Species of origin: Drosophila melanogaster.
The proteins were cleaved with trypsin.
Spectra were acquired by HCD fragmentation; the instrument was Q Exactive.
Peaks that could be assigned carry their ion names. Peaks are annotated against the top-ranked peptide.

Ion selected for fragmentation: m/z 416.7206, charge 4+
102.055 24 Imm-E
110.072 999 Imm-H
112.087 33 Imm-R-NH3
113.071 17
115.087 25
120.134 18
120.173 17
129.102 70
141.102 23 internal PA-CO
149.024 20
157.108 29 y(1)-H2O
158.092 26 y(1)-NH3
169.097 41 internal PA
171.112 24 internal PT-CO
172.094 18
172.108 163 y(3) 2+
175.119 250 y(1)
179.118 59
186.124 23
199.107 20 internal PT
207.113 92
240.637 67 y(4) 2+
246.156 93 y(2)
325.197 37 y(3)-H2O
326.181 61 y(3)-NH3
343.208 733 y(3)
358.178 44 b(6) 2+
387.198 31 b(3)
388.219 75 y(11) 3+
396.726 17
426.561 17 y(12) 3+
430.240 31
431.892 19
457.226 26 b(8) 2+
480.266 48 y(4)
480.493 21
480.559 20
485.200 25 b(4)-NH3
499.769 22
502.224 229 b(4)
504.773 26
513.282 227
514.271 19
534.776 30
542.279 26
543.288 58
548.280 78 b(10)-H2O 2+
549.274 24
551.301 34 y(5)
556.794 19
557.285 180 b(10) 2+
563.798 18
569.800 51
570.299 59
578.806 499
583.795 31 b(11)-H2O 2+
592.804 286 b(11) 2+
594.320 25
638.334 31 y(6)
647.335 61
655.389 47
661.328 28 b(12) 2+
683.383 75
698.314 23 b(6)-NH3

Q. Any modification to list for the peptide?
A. Nope.

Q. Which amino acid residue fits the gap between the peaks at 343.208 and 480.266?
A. Between the peaks lies a gap of 137.058, matching histidine (H), for which the residue mass is 137.059.

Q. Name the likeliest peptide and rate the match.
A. RTEDGRPTLSAHPAR, secure, 99%

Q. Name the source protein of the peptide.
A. H/ACA ribonucleoprotein complex subunit 3 (Nop10, Q9V5P6), residues 20 to 34.

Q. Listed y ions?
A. y1, y2, y3, y4, y5, y6, y11 and y12.